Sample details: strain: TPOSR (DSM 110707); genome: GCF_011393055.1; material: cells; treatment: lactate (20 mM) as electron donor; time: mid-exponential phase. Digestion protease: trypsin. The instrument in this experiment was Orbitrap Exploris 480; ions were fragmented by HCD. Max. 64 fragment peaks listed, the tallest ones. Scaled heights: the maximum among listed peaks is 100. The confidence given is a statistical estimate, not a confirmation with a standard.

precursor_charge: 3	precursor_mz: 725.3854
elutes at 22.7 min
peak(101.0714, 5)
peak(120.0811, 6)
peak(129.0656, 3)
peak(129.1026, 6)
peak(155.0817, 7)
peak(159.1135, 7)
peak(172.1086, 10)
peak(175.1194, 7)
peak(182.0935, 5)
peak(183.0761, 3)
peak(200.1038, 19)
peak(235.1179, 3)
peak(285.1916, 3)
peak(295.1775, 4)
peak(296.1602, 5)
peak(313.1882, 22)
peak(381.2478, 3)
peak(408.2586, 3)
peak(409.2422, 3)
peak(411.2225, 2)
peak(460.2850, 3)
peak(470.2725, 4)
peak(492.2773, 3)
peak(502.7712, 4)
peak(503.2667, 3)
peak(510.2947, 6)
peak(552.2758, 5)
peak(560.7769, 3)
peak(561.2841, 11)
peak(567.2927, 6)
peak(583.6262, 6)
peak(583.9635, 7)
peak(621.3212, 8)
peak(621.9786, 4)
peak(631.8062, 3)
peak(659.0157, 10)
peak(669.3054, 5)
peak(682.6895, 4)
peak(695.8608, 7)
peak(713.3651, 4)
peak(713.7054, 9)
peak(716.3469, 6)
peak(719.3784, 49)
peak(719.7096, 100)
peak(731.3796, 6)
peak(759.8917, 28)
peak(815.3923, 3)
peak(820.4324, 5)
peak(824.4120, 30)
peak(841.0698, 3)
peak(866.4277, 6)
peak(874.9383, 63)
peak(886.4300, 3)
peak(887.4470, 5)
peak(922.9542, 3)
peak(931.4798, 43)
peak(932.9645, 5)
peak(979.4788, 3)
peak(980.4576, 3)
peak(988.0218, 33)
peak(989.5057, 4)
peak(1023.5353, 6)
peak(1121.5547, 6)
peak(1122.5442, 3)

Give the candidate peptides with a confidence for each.
1. QALLTEGAKEEMGRAEITAR | confident

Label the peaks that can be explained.
719.7096  parent-NH3+++
874.9383  y16++
719.3784  parent-H2O+++
931.4798  y17++
988.0218  y18++
824.4120  y15++
759.8917  y14++
313.1882  b3+
200.1038  b2+
172.1086  a2+
659.0157  y18+++
621.3212  y17+++
175.1194  y1+
695.8608  y12++
510.2947  b5-NH3+
567.2927  y10++
1023.5353  y19++
866.4277  y16-NH3++
731.3796  y13++
182.0935  b2-H2O+
296.1602  b3-NH3+
101.0714  a1+
470.2725  internal-RAEI
295.1775  b3-H2O+
502.7712  y9++
408.2586  b4-H2O+
183.0761  b2-NH3+
129.0656  internal-GA
409.2422  b4-NH3+
285.1916  a3+
460.2850  y4+